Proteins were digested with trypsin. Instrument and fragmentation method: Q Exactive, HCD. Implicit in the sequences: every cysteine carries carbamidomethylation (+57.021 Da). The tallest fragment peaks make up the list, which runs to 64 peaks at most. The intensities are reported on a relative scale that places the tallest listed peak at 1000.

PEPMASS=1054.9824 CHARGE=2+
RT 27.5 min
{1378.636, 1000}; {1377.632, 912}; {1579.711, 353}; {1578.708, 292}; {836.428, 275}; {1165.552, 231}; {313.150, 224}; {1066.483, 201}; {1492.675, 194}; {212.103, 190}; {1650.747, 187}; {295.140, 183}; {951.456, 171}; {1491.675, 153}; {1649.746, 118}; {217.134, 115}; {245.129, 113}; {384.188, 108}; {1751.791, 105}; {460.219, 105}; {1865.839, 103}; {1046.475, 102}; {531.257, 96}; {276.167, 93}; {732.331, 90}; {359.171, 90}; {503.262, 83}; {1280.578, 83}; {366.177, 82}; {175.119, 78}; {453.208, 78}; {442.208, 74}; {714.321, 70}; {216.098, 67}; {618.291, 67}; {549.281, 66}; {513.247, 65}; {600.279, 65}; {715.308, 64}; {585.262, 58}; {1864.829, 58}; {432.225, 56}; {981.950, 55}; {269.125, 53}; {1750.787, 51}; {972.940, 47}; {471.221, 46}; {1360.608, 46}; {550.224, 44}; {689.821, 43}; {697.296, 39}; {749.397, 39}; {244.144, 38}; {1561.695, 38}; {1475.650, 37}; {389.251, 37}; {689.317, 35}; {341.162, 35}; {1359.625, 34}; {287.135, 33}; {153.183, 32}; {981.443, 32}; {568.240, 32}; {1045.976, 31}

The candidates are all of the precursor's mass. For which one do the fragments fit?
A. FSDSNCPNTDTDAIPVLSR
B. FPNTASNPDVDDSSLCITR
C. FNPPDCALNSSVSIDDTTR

Option B. How many b and y ions match? 2 for A, 24 for B and 5 for C.

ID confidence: confident
Assignments: 175.119 is y1, 212.103 is internal PN, 216.098 is internal NT, 217.134 is a2, 245.129 is b2, 269.125 is internal NTA-H2O, 276.167 is y2, 287.135 is internal NTA, 295.140 is internal PNT-H2O, 313.150 is internal PNT, 341.162 is b3-H2O, 359.171 is b3, 384.188 is internal PNTA, 389.251 is y3, 432.225 is a4, 442.208 is b4-H2O, 460.219 is b4, 471.221 is internal PNTAS, 503.262 is a5, 513.247 is b5-H2O, 531.257 is b5, 549.281 is y4, 585.262 is internal PNTASN, 600.279 is b6-H2O, 618.291 is b6, 689.317 is y12^2, 689.821 is y12^2 isotope, 714.321 is b7-H2O, 715.308 is b7-NH3, 732.331 is b7, 749.397 is y6, 836.428 is y7, 951.456 is y8, 972.940 is y18-NH3^2, 981.443 is y18^2, 981.950 is y18^2 isotope, 1045.976 is precursor-H2O^2, 1046.475 is precursor-NH3^2, 1066.483 is y9, 1165.552 is y10, 1280.578 is y11, 1359.625 is y12-H2O, 1360.608 is y12-NH3, 1377.632 is y12, 1378.636 is y12 isotope, 1491.675 is y13, 1492.675 is y13 isotope, 1578.708 is y14, 1579.711 is y14 isotope, 1649.746 is y15, 1650.747 is y15 isotope, 1750.787 is y16, 1751.791 is y16 isotope, 1864.829 is y17, 1865.839 is y17 isotope